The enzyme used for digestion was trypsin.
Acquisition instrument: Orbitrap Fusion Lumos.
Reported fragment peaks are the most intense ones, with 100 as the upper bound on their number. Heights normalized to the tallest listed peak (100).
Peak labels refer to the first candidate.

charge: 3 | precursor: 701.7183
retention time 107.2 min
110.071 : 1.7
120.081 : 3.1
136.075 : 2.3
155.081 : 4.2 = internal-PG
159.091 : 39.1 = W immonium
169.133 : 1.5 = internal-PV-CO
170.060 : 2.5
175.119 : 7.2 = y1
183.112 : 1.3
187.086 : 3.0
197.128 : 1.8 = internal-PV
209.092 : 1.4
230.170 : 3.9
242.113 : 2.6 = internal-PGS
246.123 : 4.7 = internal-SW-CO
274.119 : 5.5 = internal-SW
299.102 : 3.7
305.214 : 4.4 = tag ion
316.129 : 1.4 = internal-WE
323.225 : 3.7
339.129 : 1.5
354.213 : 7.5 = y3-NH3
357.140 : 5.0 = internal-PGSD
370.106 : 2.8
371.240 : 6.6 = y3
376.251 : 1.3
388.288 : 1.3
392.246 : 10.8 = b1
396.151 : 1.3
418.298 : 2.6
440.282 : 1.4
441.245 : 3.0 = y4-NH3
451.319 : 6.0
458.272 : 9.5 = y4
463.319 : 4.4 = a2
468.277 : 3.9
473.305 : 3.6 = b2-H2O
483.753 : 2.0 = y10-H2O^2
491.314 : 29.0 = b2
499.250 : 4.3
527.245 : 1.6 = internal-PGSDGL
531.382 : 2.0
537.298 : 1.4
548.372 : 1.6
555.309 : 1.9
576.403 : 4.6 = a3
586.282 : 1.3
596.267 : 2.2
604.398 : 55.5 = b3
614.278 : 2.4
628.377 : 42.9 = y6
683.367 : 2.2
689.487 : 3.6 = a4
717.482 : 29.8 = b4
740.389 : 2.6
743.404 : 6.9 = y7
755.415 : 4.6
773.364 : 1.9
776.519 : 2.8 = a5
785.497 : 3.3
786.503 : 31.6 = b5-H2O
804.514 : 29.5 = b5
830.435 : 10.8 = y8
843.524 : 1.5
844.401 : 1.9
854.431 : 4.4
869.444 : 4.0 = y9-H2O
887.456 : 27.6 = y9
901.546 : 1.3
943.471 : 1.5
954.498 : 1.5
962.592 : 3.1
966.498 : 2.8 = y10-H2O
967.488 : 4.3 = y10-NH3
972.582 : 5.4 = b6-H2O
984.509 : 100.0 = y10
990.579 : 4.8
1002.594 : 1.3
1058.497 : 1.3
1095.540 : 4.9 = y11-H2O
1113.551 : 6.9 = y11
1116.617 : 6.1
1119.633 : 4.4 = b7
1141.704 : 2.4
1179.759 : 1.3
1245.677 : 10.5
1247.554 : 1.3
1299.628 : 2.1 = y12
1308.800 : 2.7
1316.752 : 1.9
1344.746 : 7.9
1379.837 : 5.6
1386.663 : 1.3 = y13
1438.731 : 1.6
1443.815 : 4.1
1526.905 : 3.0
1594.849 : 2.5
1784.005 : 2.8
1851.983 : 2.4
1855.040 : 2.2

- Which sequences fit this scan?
    (tmtpro)-SVLLSWEPGSDGLSPVR, probability 0.99

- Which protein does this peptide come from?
  Protein sidekick-2 (Sdk2, Q6V4S5), residues 1421 to 1437.